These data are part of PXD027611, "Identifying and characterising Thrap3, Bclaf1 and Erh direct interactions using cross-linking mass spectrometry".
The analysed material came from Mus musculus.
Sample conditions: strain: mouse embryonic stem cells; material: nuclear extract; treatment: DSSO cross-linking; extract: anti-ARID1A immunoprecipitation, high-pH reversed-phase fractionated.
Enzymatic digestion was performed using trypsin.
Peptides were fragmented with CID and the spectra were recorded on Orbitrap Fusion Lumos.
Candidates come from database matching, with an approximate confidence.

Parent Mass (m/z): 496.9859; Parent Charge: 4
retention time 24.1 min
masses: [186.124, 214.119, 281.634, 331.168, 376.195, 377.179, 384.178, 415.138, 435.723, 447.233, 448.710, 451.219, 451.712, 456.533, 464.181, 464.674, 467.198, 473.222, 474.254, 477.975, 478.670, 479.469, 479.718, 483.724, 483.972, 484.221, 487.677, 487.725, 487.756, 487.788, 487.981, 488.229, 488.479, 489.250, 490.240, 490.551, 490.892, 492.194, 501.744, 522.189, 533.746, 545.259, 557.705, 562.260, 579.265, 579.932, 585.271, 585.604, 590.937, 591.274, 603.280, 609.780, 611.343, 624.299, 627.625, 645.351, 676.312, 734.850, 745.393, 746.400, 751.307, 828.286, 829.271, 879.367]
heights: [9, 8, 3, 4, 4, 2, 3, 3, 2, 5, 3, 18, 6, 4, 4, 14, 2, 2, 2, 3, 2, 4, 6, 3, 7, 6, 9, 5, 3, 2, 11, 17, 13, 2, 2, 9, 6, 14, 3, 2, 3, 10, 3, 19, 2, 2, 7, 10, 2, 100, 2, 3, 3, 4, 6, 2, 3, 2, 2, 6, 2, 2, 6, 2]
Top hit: NVIHESSESTPYNTNHR
Certainty: highly likely, 90%
PTMs: none | Elemental formula: C82H125N27O31 | Calculated monoisotopic mass: 1983.9035 Da | Precursor mass error: +5.5 ppm | Backbone bonds with an ion: 7 of 16 | Observed mass: 1983.914 Da | Order not shown by the fragments: I3-S7, Y12-R17
Identified fragments:
| m/z | ion |
|---|---|
| 591.274 | b11(2+) |
| 451.219 | y7(2+) |
| 545.259 | y9(2+) |
| 186.124 | a2 |
| 214.119 | b2 |
| 447.233 | b4-17 |
| 624.299 | y16(3+) |
| 609.780 | y10(2+) |
| 501.744 | y8(2+) |
| 533.746 | b10-18(2+) |
| 448.710 | b8(2+) |
| 467.198 | int NTNH |